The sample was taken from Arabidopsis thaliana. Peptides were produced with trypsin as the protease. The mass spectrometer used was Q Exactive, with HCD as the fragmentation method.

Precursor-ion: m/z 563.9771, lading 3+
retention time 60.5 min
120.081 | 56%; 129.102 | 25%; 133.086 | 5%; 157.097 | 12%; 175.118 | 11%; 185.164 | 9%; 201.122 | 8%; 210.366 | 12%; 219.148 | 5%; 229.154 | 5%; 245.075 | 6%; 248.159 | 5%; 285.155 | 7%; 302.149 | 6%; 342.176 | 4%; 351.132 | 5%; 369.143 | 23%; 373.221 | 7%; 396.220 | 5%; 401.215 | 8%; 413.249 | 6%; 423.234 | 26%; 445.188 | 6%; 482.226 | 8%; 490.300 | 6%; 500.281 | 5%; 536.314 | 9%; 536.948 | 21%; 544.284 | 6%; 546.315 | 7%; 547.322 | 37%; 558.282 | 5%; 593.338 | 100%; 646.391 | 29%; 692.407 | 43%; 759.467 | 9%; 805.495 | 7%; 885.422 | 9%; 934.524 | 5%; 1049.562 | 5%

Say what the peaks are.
[(175.118, "y1"), (423.234, "y3"), (536.314, "y4"), (593.338, "y5"), (692.407, "y6"), (805.495, "y7"), (934.524, "y8"), (1049.562, "y9"), (157.097, "b2"), (285.155, "b3"), (342.176, "b4"), (885.422, "b9"), (129.102, "a2"), (201.122, "int(SL)"), (245.075, "int(DE)"), (445.188, "int(SLDE)"), (120.081, "immonium F")]

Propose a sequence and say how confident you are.
GVQGVSLDELVGIFTR
Probability: 0.99
Also possible: n/a